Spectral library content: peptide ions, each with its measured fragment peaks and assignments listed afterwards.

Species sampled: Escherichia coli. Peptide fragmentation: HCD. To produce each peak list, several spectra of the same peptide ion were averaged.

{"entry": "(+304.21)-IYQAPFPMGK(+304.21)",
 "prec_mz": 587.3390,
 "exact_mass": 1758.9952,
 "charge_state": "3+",
 "mz_array": [101.0722, 110.0724, 136.0769, 139.0879, 141.1032, 143.1012, 145.1011, 147.1089, 153.1032, 159.0926, 166.1033, 175.1205, 201.1074, 201.1848, 203.1856, 205.1923, 217.1354, 219.1951, 292.1312, 305.2120, 368.7217, 390.3023, 418.2976, 426.1882, 451.3202, 483.2468, 508.3419, 547.3409, 581.3629, 628.4214, 639.3829, 660.4291, 695.4061, 709.4233, 736.4368, 757.4630, 759.4973, 780.4605, 870.5482, 956.5671],
 "intensity_array": [4, 5, 9, 2, 3, 4, 5, 3, 6, 3, 3, 6, 5, 10, 3, 3, 6, 8, 3, 6, 5, 2, 20, 11, 5, 100, 10, 3, 7, 2, 5, 2, 6, 8, 7, 4, 3, 8, 10, 2],
 "annotation": ["Imm-Q", "", "Imm-Y", "", "", "", "", "", "", "", "", "", "", "", "", "", "", "", "", "whole tag", "y4²⁺", "a1", "b1", "", "y1", "", "y2", "", "b2", "", "y3", "", "", "b3", "y4", "", "", "b4", "", ""]}
Reliability: very strong, 99%

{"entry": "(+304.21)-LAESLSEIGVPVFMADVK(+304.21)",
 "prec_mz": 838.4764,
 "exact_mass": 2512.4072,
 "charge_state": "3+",
 "mz_array": [102.0561, 129.1034, 143.1020, 145.1014, 147.1096, 169.1349, 197.1301, 199.0731, 201.1847, 203.1197, 205.1920, 219.1950, 223.2024, 251.1230, 305.2118, 344.2002, 400.7470, 418.2970, 444.2635, 451.3190, 489.3351, 550.3884, 618.3799, 661.3078, 665.4172, 687.4022, 705.4115, 736.4544, 800.4850, 818.4966, 867.4963, 887.5183, 905.5298, 1014.5649, 1016.5646, 1034.5732, 1147.6592, 1204.6805, 1210.6881, 1303.7507],
 "intensity_array": [26, 12, 13, 14, 12, 100, 98, 12, 33, 12, 13, 34, 12, 15, 20, 54, 12, 46, 16, 76, 25, 47, 34, 12, 30, 16, 32, 40, 12, 27, 24, 19, 21, 31, 26, 69, 20, 64, 41, 25],
 "annotation": ["Imm-E", "", "", "", "", "internal VP-CO", "internal VP", "", "", "", "", "", "", "", "whole tag", "internal PVF", "", "b1", "", "y1", "b2", "y2", "b3", "internal PVFMAD", "y3", "b4-H2O", "b4", "y4", "b5-H2O", "b5", "y5", "b6-H2O", "b6", "y6", "b7-H2O", "b7", "b8", "b9", "y8", "b10"]}
Reliability: very strong, 99%

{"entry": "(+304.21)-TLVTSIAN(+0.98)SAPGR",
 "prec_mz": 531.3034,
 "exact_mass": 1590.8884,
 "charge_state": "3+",
 "mz_array": [102.0560, 110.0721, 136.0766, 139.0874, 141.1032, 143.1003, 145.1010, 147.1093, 153.1089, 158.0819, 163.0987, 163.1119, 166.1025, 167.0937, 173.1294, 175.1200, 201.1843, 203.1848, 205.1910, 219.1944, 221.1958, 223.2020, 259.0939, 305.2111, 312.1679, 323.2218, 329.1942, 388.2480, 406.2589, 419.2549, 440.2815, 451.3181, 487.2650, 504.3438, 519.3434, 602.2921, 618.4139, 673.3298, 701.4530, 788.4852],
 "intensity_array": [12, 73, 13, 14, 14, 16, 18, 19, 19, 12, 26, 13, 46, 23, 14, 30, 50, 12, 17, 38, 12, 14, 12, 21, 35, 33, 22, 20, 24, 100, 29, 31, 65, 25, 68, 42, 21, 45, 15, 22],
 "annotation": ["", "", "", "", "", "", "", "", "", "", "", "", "", "", "", "y1", "", "", "", "", "", "", "", "whole tag", "y3-NH3", "", "y3", "", "b1", "", "", "", "y5", "", "b2", "y6", "b3", "y7", "b4-H2O", "b5-H2O"]}
Reliability: very strong, 99%

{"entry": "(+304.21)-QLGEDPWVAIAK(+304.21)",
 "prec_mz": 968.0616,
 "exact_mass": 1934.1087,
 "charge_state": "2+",
 "mz_array": [139.0871, 141.0937, 141.1030, 143.1010, 145.1008, 145.1103, 147.1090, 149.1171, 159.0923, 163.1115, 201.1838, 203.1843, 205.1911, 219.1941, 221.1948, 223.2016, 256.1447, 284.1401, 305.2106, 383.2101, 405.2747, 433.2700, 451.3174, 454.2465, 518.3593, 522.3548, 546.3546, 603.3767, 635.4397, 706.4763, 732.4196, 805.5445, 830.4225, 847.4468, 1088.6785, 1130.5803, 1229.6501, 1300.6884, 1502.8472, 1630.9189],
 "intensity_array": [13, 9, 11, 19, 21, 13, 18, 13, 12, 9, 57, 15, 19, 43, 11, 13, 8, 13, 21, 8, 11, 92, 47, 9, 9, 43, 27, 10, 15, 25, 18, 8, 7, 100, 40, 17, 13, 16, 8, 15],
 "annotation": ["", "", "", "", "", "", "", "", "Imm-W", "", "", "", "", "", "", "", "internal PW-CO", "internal PW", "whole tag", "internal PWV", "a1", "b1", "y1", "internal PWVA", "a2", "y2", "b2", "b3", "y3", "y4", "b4", "y5", "b5-NH3", "b5", "y7", "b7", "b8", "b9", "y11", ""]}
Reliability: very strong, 99%

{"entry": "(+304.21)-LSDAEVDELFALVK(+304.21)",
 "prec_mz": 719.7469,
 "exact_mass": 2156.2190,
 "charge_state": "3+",
 "mz_array": [102.0558, 103.0545, 136.0763, 139.0876, 143.1005, 145.1008, 145.1104, 147.1091, 166.1023, 175.1199, 201.1840, 203.1842, 205.1913, 215.1033, 219.1139, 219.1943, 221.1950, 223.2016, 233.1314, 245.0777, 259.0942, 305.2108, 344.1447, 410.7209, 418.2954, 451.3171, 460.2549, 517.7694, 550.3864, 582.2928, 620.3560, 663.4726, 691.3958, 734.5069, 820.4362, 881.5791, 919.5049, 1034.5338, 1163.5763, 1276.6619],
 "intensity_array": [48, 9, 10, 10, 12, 15, 10, 14, 14, 11, 44, 12, 14, 19, 16, 44, 12, 16, 9, 40, 15, 17, 11, 12, 28, 100, 12, 10, 74, 11, 28, 33, 18, 25, 61, 15, 32, 36, 86, 24],
 "annotation": ["Imm-E", "", "", "", "", "", "", "", "", "", "", "", "", "internal VD", "internal FA", "", "", "", "", "internal DE", "", "whole tag", "internal EVD", "", "b1", "y1", "", "", "y2", "", "b3", "y3", "b4", "y4", "b5", "y5", "b6", "b7", "b8", "b9"]}
Reliability: very strong, 99%